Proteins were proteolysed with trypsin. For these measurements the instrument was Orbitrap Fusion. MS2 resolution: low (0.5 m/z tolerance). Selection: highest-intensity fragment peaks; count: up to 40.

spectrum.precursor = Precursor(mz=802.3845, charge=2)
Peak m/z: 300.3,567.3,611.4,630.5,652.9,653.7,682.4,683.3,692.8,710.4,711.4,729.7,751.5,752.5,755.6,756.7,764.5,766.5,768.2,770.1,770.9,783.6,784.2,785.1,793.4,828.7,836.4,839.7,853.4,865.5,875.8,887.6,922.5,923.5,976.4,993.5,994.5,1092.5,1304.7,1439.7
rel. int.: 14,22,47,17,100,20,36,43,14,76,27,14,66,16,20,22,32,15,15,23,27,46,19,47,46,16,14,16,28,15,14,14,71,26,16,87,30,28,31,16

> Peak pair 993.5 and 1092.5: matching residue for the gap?
A residue mass of 99.1, that of valine (V), matches the observed gap of 99.0.

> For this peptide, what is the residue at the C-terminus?
It is lysine (K).

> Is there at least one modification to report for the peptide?
The answer is no.

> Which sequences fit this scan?
LADPDVAGNPSEYQK - secure

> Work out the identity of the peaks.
{"567.3": "y4", "751.5": "y6", "865.5": "y7", "922.5": "y8", "993.5": "y9", "1092.5": "y10", "1304.7": "y12", "652.9": "y12^2", "710.4": "y13^2", "300.3": "b3", "611.4": "b6", "682.4": "b7", "853.4": "b9", "976.4": "y9-NH3", "836.4": "b9-NH3", "1439.7": "b14-H2O", "793.4": "prec-H2O^2", "752.5": "y6 13C", "923.5": "y8 13C", "994.5": "y9 13C"}

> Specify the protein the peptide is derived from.
Prokaryotic-type class I peptide chain release factors domain-containing protein (KP509_06G071000, A0A8T2UU06), residues 97 to 111.

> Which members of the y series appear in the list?
y4, y6, y7, y8, y9, y10, y12 and y13.